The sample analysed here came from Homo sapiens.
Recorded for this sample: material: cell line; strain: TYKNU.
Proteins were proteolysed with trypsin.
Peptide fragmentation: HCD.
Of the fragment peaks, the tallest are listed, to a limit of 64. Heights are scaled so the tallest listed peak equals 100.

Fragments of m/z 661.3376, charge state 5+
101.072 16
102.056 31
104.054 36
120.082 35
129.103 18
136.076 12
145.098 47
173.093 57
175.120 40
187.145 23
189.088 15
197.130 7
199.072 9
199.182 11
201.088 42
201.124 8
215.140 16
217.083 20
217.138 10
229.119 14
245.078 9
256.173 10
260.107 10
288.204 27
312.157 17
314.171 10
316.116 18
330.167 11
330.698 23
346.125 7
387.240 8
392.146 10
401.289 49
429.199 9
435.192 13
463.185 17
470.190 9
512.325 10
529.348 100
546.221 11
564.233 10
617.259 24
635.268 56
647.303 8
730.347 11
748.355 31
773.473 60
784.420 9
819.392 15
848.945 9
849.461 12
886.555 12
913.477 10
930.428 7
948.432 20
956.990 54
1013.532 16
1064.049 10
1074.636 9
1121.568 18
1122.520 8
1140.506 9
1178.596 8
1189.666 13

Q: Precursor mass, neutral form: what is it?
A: Neutral mass: 3301.652 Da; formula: (m/z − 1.00728) × 5.

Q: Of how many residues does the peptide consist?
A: Its length is 29 residues.

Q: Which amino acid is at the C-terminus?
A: R (arginine).

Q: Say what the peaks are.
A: 175.120 is y1+ | 288.204 is y2+ | 401.289 is y3+ | 529.348 is y4+ | 330.698 is y5++ | 773.473 is y6+ | 387.240 is y6++ | 886.555 is y7+ | 1074.636 is y9+ | 1189.666 is y10+ | 913.477 is y15++ | 956.990 is y16++ | 1013.532 is y17++ | 1064.049 is y18++ | 1121.568 is y19++ | 173.093 is b2+ | 435.192 is b4+ | 564.233 is b5+ | 635.268 is b6+ | 748.355 is b7+ | 819.392 is b8+ | 948.432 is b9+ | 512.325 is y4-NH3+ | 546.221 is b5-H2O+ | 617.259 is b6-H2O+ | 730.347 is b7-H2O+ | 930.428 is b9-H2O+ | 145.098 is a2+ | 187.145 is int(TL-CO) | 189.088 is int(ST) | 197.130 is int(TL-H2O) | 199.072 is int(DT-H2O) | 201.088 is int(EA) | 201.124 is int(LS) | 215.140 is int(TL) | 217.083 is int(DT) | 229.119 is int(LD) | 245.078 is int(DE) | 260.107 is int(MQ) | 312.157 is int(LDT-H2O) | 314.171 is int(EAI) | 316.116 is int(DEA) | 330.167 is int(LDT) | 346.125 is int(SEE) | 392.146 is int(FDE) | 429.199 is int(DEAI) | 463.185 is int(AFDE) | 101.072 is imm(Q) | 102.056 is imm(E) | 104.054 is imm(M) | 120.082 is imm(F) | 136.076 is imm(Y)

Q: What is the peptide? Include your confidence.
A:
* TAFDEAIAELDTLSEESYKDSTLIMQLLR (99%)

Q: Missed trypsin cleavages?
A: After K19; 1 in total.

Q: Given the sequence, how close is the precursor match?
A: m/z (calc) = 661.3328; error = +7.3 ppm.

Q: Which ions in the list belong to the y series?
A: y1, y2, y3, y4, y5, y6, y7, y9, y10, y15, y16, y17, y18 and y19.